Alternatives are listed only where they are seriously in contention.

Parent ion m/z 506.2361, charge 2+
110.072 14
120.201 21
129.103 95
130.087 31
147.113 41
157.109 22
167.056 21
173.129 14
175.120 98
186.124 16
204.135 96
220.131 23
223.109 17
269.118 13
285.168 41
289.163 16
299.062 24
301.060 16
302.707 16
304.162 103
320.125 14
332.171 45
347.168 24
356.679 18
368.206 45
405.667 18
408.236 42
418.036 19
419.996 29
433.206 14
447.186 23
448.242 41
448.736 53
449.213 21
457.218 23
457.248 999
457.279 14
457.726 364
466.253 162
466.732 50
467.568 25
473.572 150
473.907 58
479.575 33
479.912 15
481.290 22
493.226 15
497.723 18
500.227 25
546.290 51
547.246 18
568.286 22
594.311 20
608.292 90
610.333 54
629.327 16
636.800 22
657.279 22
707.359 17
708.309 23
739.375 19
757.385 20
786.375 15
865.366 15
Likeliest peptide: RQT[Phospho]IEER, 99%
Molecular formula: C37H67N14O17P; Monoisotopic mass: 1010.4546 Da; Precursor error: +3.0 ppm; Explained intensity: 44%; Bond coverage: 5 of 6; Observed mass: 1010.458 Da
What each peak is:
y1-H2O: 157.109
y1: 175.120
b2: 285.168
y2: 304.162
b3-H3PO4: 368.206
y3: 433.206
precursor-H3PO4^2: 457.248
b4-H3PO4: 481.290
precursor-NH3^2: 497.723
y4: 546.290
b5-H3PO4: 610.333
y5-H3PO4: 629.327
b5: 708.309
b6-H3PO4: 739.375
y6-H3PO4: 757.385

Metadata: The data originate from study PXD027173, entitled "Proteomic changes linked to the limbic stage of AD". The sample originates from Homo sapiens. Cryostat sections lysed in SDS/DTT, alkylated, ethanol precipitated; lysines chemically acetylated with NAS-d3 for global/acetylome, or Fe(III)-IMAC phosphopeptide enrichment; tryptic digestion; nanoLC C18 on Q Exactive HF-X, top20 or top15 DDA. Recorded for this sample: material: brain tissue, perirhinal cortex; clinical group: Alzheimer's disease (Braak stage III-IV); extract: Fe(III)-IMAC phosphopeptide enrichment. Proteins were cut into peptides with trypsin. These are HCD spectra.